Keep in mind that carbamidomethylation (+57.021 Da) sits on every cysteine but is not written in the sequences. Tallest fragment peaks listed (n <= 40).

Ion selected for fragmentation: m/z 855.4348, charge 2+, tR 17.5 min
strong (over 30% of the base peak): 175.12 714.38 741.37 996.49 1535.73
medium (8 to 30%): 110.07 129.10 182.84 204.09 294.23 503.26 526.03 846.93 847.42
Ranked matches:
* IDRLTDEGAVHVNDR - very likely, 90%
Modified residues: none
Elemental formula: C70H116N24O26
Calculated mass: 1708.8493 Da
Precursor mass error: +3.4 ppm
Intensity explained: 79%
Bond coverage: 4 of 14
Protein match: Protein transport protein Sec24B (SEC24B, O95487)
Protein positions: 1124-1138
Order taken from the database: I1-D2, R3-D6, E7-H11, V12-D14
Fragment matches: 175.12 = y1 +R; 503.26 = y4 +VND; 996.49 = y9; 741.37 = y13++; 714.38 = b6; 1535.73 = b14; 846.93 = parent-NH3++; 110.07 = H immonium

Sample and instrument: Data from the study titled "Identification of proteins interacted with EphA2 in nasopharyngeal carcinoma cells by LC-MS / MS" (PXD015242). The origin of the sample is Homo sapiens. NP-40 lysates of 5-8F cells; anti-EphA2 co-immunoprecipitation with Protein G-Sepharose; SDS-PAGE with Coomassie staining; gel bands excised and in-gel trypsin digested; nanoLC-MS/MS on Q Exactive; Mascot search against Swiss-Prot human. The proteins had been digested by trypsin. Fragmentation by HCD; spectra measured on Q Exactive.